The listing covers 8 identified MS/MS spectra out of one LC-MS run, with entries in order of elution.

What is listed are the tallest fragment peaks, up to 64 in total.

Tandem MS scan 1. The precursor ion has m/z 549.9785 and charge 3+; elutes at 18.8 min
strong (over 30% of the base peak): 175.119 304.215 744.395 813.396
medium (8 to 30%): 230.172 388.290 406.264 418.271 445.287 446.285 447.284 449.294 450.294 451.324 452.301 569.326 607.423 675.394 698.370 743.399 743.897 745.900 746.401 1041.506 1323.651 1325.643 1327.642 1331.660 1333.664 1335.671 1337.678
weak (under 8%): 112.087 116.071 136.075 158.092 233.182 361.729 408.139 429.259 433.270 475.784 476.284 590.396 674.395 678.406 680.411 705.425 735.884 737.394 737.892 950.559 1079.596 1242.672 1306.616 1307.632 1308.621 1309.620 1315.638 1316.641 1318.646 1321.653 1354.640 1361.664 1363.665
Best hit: (tmtpro)-TYEDIDK(tmtpro)R
Est. probability: 99%
Next best: -
Modifications: a TMTpro tag on the N-terminus and a TMTpro tag on K7
Calculated mass: 1646.9125 Da
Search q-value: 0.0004
Protein: Small ribosomal subunit protein mS22 (MRPS22, P82650)
Measured neutral mass: 1646.914 Da
Peak assignments:
175.119 y1+
607.423 y2+
304.215 y2++
361.729 y3++
418.271 y4++
950.559 y5+
475.784 y5++
1079.596 y6+
1242.672 y7+
406.264 b1+
569.326 b2+
698.370 b3+
813.396 b4+
1041.506 b6+
158.092 y1-NH3+
590.396 y2-NH3+
705.425 y3-NH3+
408.139 YED internal
112.087 imm(R-NH3)
136.075 imm(Y)

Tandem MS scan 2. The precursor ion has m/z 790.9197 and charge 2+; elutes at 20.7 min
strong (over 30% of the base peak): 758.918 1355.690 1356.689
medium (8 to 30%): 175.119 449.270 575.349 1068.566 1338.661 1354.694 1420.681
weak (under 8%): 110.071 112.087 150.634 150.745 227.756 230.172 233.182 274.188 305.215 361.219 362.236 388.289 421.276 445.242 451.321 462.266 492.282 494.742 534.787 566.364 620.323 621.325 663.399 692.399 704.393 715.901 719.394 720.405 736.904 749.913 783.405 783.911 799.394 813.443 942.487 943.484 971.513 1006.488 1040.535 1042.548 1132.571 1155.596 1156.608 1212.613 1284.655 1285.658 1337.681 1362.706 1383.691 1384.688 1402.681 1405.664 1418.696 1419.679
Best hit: (tmtpro)-GSPPM(ox)SEITSVR
Est. probability: 90%
Next best: -
Modifications: a TMTpro tag on the N-terminus and oxidation on M5
Calculated mass: 1579.8200 Da
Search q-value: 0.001
Protein: Protocadherin Fat 1 (FAT1, Q14517)
Measured neutral mass: 1579.825 Da
Peak assignments:
175.119 y1+
274.188 y2+
361.219 y3+
462.266 y4+
575.349 y5+
704.393 y6+
1132.571 y10+
362.236 b1+
449.270 b2+
1006.488 b7+
445.242 y4-NH3+
971.513 y9-CH4SO+
1068.566 y10-CH4SO+
1155.596 y11-CH4SO+
813.443 b6-CH4SO+
942.487 b7-CH4SO+
421.276 a2+
758.918 p-CH4SO++
112.087 imm(R-NH3)
305.215 tag ion
1156.608 y11-CH4SO+ M+1

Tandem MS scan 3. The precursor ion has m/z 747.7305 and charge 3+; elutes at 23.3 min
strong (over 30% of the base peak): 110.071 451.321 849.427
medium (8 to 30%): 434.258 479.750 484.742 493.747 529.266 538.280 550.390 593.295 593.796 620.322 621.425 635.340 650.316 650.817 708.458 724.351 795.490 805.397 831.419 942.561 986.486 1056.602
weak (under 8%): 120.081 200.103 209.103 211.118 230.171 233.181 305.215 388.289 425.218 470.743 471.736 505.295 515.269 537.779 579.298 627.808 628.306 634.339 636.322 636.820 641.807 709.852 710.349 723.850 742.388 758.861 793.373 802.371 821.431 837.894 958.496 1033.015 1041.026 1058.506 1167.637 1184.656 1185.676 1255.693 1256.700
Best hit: (tmtpro)-EADQTHAQNFSSAVK(tmtpro)
Est. probability: 99%
Next best: -
Modifications: a TMTpro tag on the N-terminus and a TMTpro tag on K15
Calculated mass: 2240.1683 Da
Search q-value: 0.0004
Protein: Transmembrane protein 201 (TMEM201, Q5SNT2)
Measured neutral mass: 2240.170 Da
Peak assignments:
451.321 y1+
550.390 y2+
621.425 y3+
708.458 y4+
795.490 y5+
942.561 y6+
1056.602 y7+
1184.656 y8+
1255.693 y9+
434.258 b1+
505.295 b2+
620.322 b3+
849.427 b5+
986.486 b6+
493.747 b6++
529.266 b7++
593.295 b8++
650.316 b9++
723.850 b10++
1167.637 y8-NH3+
831.419 b5-H2O+
484.742 b6-H2O++
641.807 b9-NH3++
802.371 b12-NH3++
837.894 b13-NH3++
821.431 a5+
958.496 a6+
200.103 AQ internal
209.103 HA internal
110.071 imm(H)
120.081 imm(F)
305.215 tag ion
593.796 b8++ M+1
1256.700 y9+ M+1

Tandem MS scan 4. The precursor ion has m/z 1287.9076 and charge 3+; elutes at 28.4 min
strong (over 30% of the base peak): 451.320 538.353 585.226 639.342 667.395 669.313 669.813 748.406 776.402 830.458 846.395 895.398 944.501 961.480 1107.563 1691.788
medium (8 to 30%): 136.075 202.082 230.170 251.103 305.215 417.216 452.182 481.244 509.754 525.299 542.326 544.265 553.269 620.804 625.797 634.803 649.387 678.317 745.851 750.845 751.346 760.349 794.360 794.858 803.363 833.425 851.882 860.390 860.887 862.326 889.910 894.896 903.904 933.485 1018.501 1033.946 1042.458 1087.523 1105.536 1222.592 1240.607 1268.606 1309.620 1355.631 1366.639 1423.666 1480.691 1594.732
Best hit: (tmtpro)-GYNHGQGSYSYSNSYNSPGGGGGSDYNYESK(tmtpro)
Est. probability: 99%
Next best: -
Modifications: a TMTpro tag on the N-terminus and a TMTpro tag on K31
Calculated mass: 3860.7072 Da
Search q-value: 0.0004
Protein: Interleukin enhancer-binding factor 3 (ILF3, Q12906)
Measured neutral mass: 3860.701 Da
Peak assignments:
451.320 y1+
538.353 y2+
667.395 y3+
830.458 y4+
944.501 y5+
1107.563 y6+
1222.592 y7+
1309.620 y8+
1366.639 y9+
1423.666 y10+
1480.691 y11+
1594.732 y13+
1691.788 y14+
846.395 y14++
889.910 y15++
525.299 b2+
639.342 b3+
776.402 b4+
833.425 b5+
417.216 b5++
961.480 b6+
481.244 b6++
1018.501 b7+
509.754 b7++
1105.536 b8+
553.269 b8++
1268.606 b9+
634.803 b9++
1355.631 b10+
678.317 b10++
803.363 b12++
860.390 b13++
903.904 b14++
1042.458 b16++
649.387 y3-H2O+
760.349 y12-H2O++
1087.523 b8-H2O+
544.265 b8-H2O++
625.797 b9-H2O++
669.313 b10-H2O++
750.845 b11-H2O++
794.360 b12-H2O++
794.858 b12-NH3++
851.882 b13-NH3++
894.896 b14-H2O++
895.398 b14-NH3++
1033.946 b16-NH3++
748.406 a4+
933.485 a6+
1240.607 a9+
202.082 SN internal
251.103 SY internal
136.075 imm(Y)
305.215 tag ion
669.813 b10-H2O++ M+1
751.346 b11-H2O++ M+1
860.887 b13++ M+1

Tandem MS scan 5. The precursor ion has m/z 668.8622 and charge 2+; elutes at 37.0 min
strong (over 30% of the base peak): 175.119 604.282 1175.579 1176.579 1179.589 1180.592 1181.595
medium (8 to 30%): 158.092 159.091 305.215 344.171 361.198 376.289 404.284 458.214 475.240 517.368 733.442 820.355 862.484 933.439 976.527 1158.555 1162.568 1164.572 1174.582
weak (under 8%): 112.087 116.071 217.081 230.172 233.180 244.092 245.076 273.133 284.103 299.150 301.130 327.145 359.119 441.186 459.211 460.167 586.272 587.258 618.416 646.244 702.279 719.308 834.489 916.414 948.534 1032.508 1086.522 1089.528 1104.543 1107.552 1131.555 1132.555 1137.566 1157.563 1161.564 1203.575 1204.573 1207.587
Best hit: (tmtpro)-VITDENWR
Est. probability: 99%
Next best: -
Modifications: a TMTpro tag on the N-terminus
Calculated mass: 1335.7108 Da
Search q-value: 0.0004
Protein: Thioredoxin-related transmembrane protein 1 (TMX1, Q9H3N1)
Measured neutral mass: 1335.710 Da
Peak assignments:
175.119 y1+
361.198 y2+
475.240 y3+
604.282 y4+
719.308 y5+
820.355 y6+
933.439 y7+
404.284 b1+
517.368 b2+
618.416 b3+
733.442 b4+
862.484 b5+
976.527 b6+
158.092 y1-NH3+
344.171 y2-NH3+
458.214 y3-NH3+
586.272 y4-H2O+
587.258 y4-NH3+
702.279 y5-NH3+
916.414 y7-NH3+
376.289 a1+
834.489 a5+
948.534 a6+
217.081 TD internal
244.092 EN internal
245.076 DE internal
273.133 NW-CO internal
301.130 NW internal
359.119 DEN internal
459.211 ITDE internal
460.167 TDEN internal
112.087 imm(R-NH3)
159.091 imm(W)
305.215 tag ion

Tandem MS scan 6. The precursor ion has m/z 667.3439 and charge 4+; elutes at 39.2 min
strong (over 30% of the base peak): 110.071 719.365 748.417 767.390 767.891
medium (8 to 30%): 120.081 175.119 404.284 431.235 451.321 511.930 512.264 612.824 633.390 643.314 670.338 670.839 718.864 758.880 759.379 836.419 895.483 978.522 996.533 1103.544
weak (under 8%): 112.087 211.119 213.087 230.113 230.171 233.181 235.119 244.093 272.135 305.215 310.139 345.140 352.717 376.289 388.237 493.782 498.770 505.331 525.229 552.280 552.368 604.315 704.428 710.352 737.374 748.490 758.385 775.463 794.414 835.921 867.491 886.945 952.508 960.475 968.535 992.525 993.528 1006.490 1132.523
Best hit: (tmtpro)-VTQDFTHPPDQSPLRPDAANR
Est. probability: 99%
Next best: -
Modifications: a TMTpro tag on the N-terminus
Calculated mass: 2665.3533 Da
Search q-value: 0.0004
Protein: TBC1 domain family member 2A (TBC1D2, Q9BYX2)
Measured neutral mass: 2665.346 Da
Peak assignments:
175.119 y1+
431.235 y4+
643.314 y6+
612.824 y11++
670.338 y12++
718.864 y13++
767.390 y14++
511.930 y14+++
835.921 y15++
404.284 b1+
505.331 b2+
633.390 b3+
748.417 b4+
895.483 b5+
996.533 b6+
272.135 y2-NH3+
992.525 y9-NH3+
604.315 y11-NH3++
710.352 y13-NH3++
758.385 y14-H2O++
758.880 y14-NH3++
978.522 b6-H2O+
376.289 a1+
867.491 a5+
968.535 a6+
213.087 PD internal
230.113 TQ internal
235.119 HP internal
244.093 QD internal
310.139 PPD internal
345.140 TQD internal
525.229 PPDQS internal
110.071 imm(H)
112.087 imm(R-NH3)
120.081 imm(F)
305.215 tag ion
512.264 y14+++ M+1
670.839 y12++ M+1
719.365 y13++ M+1
759.379 y14-NH3++ M+1
767.891 y14++ M+1
993.528 y9-NH3+ M+1

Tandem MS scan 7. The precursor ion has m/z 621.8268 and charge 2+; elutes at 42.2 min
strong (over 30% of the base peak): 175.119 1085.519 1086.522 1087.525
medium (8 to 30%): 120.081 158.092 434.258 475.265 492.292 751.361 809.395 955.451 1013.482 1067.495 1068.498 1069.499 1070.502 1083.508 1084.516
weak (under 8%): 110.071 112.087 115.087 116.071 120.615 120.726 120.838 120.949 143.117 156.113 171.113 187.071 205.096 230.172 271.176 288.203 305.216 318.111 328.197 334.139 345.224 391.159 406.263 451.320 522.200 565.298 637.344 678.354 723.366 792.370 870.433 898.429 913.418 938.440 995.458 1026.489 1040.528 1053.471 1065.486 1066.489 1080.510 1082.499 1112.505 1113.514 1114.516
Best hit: (tmtpro)-EMGEFGLR
Est. probability: 99%
Next best: -
Modifications: a TMTpro tag on the N-terminus
Calculated mass: 1241.6399 Da
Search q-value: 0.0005
Protein: Retinal dehydrogenase 2 (ALDH1A2, O94788)
Measured neutral mass: 1241.639 Da
Peak assignments:
175.119 y1+
288.203 y2+
345.224 y3+
492.292 y4+
678.354 y6+
809.395 y7+
434.258 b1+
565.298 b2+
751.361 b4+
898.429 b5+
955.451 b6+
158.092 y1-NH3+
271.176 y2-NH3+
328.197 y3-NH3+
475.265 y4-NH3+
792.370 y7-NH3+
406.263 a1+
723.366 a4+
870.433 a5+
318.111 MGE internal
334.139 GEF internal
391.159 GEFG internal
112.087 imm(R-NH3)
120.081 imm(F)
305.216 tag ion

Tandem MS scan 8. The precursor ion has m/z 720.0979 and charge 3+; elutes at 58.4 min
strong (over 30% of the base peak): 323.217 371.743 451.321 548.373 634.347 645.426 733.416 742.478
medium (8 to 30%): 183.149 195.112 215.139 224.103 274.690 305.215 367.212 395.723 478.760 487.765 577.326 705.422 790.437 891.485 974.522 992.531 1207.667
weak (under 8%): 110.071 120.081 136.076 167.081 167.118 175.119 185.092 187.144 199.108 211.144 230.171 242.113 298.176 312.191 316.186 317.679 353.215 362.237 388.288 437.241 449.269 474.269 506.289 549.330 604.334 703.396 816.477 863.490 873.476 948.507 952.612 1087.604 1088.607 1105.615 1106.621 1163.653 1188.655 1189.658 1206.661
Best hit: (tmtpro)-GSGAGVGTTLTPLPPPK(tmtpro)
Est. probability: 99%
Next best: -
Modifications: a TMTpro tag on the N-terminus and a TMTpro tag on K17
Calculated mass: 2157.2654 Da
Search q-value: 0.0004
Protein: INO80 complex subunit E (INO80E, Q8NBZ0)
Measured neutral mass: 2157.272 Da
Peak assignments:
451.321 y1+
548.373 y2+
274.690 y2++
645.426 y3+
323.217 y3++
742.478 y4+
371.743 y4++
952.612 y6+
362.237 b1+
449.269 b2+
506.289 b3+
577.326 b4+
634.347 b5+
733.416 b6+
790.437 b7+
891.485 b8+
992.531 b9+
1105.615 b10+
1206.661 b11+
873.476 b8-H2O+
974.522 b9-H2O+
1087.604 b10-H2O+
1188.655 b11-H2O+
549.330 a4+
705.422 a6+
863.490 a8+
167.118 PP-CO internal
183.149 PL-CO internal
187.144 TL-CO internal
195.112 PP internal
199.108 TP internal
211.144 PL internal
215.139 TL internal
298.176 TTL-H2O internal
312.191 LTP internal
316.186 TTL internal
305.215 tag ion
1106.621 b10+ M+1
1189.658 b11-H2O+ M+1
1207.667 b11+ M+1

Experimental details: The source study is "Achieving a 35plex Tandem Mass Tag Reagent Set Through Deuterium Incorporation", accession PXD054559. This one is from Homo sapiens. Sample conditions: material: cells. Peptides were generated by digestion with trypsin. Fragmented using HCD.